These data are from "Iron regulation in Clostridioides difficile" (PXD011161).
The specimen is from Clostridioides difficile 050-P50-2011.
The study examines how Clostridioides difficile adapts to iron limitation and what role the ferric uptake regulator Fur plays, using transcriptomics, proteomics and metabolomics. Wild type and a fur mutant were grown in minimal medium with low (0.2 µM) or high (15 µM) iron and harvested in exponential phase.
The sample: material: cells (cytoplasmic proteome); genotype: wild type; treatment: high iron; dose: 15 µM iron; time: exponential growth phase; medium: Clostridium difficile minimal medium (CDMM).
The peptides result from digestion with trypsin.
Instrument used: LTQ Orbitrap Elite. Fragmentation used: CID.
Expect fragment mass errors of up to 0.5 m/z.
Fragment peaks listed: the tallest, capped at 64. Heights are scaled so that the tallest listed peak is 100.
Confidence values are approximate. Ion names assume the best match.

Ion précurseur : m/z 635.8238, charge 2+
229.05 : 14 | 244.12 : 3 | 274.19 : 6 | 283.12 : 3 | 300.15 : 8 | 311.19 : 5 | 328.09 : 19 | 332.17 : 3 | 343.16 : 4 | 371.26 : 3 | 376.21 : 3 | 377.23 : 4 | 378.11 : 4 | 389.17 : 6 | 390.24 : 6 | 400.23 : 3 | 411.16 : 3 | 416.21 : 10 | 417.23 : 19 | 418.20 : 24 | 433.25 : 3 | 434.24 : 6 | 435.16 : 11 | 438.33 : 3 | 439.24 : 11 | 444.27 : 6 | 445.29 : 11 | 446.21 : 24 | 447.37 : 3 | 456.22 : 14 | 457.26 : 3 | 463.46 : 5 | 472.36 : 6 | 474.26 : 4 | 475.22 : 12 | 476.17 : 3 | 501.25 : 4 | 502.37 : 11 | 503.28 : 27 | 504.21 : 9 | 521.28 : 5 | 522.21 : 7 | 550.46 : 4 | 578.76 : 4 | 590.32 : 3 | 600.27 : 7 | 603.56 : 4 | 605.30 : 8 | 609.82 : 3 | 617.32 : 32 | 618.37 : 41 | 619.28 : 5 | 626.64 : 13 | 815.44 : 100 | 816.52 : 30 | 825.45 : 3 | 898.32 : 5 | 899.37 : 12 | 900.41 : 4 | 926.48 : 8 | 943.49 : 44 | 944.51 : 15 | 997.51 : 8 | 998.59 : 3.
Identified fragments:
- 274.19: y(2)
- 389.17: y(3)
- 504.21: y(4)
- 605.30: y(5)
- 815.44: y(7)
- 943.49: y(8)
- 578.76: y(11)^2+
- 229.05: b(3)
- 328.09: b(4)
- 456.22: b(5)
- 997.51: b(10)
- 371.26: y(3)-18
- 926.48: y(8)-17
- 311.19: b(4)-17
- 438.33: b(5)-18
- 439.24: b(5)-17
- 300.15: a(4)
- 626.64: prec-18^2+
- 457.26: b(5) isotope
- 816.52: y(7) isotope
- 944.51: y(8) isotope
- 998.59: b(10) isotope
Interpretation: NGGVQPLTDDVR
Conf.: 99%
Modified residues: none
Molecular formula: C52H87N17O20
Intensity explained: 48%
Cleavages seen: 8 of 11
Observed mass: 1269.633 Da
Peptide ends: one end was not made by the enzyme
Residues whose order the peaks leave open: P6-L7, V11-R12